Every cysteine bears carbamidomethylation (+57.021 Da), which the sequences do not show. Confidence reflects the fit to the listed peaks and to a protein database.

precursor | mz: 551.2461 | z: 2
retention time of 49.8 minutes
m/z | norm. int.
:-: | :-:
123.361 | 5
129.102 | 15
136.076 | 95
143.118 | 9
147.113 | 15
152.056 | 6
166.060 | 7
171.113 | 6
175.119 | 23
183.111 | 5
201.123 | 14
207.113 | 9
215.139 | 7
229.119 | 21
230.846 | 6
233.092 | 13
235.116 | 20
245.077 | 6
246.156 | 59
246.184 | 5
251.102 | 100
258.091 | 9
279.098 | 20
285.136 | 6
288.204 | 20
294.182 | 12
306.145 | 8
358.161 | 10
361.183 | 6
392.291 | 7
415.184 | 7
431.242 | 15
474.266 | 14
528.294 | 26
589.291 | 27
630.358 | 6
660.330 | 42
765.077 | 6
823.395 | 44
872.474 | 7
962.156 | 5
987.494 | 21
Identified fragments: 136.076 is imm Y, 175.119 is y1, 201.123 is int(DL-CO), 229.119 is int(DL), 246.156 is y2, 251.102 is a2, 279.098 is b2, 361.183 is y3, 415.184 is int(ADLD), 474.266 is y4, 589.291 is y5, 660.330 is y6, 823.395 is y7
Rank 1: DYYADLDAR
Certainty: 99%
Mods: none; Theoretical neutral mass: 1100.4775 Da; Share of listed intensity explained: 62%; Backbone bonds with an ion: 7 of 8; Species: Cupriavidus metallidurans

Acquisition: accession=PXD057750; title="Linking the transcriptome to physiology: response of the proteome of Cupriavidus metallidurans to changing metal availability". Source organism: Cupriavidus metallidurans CH34. Sample conditions: medium: Tris-buffered mineral salt medium with sodium gluconate. Proteolysis: trypsin. Which instrument and fragmentation? Orbitrap Exploris 480 and HCD.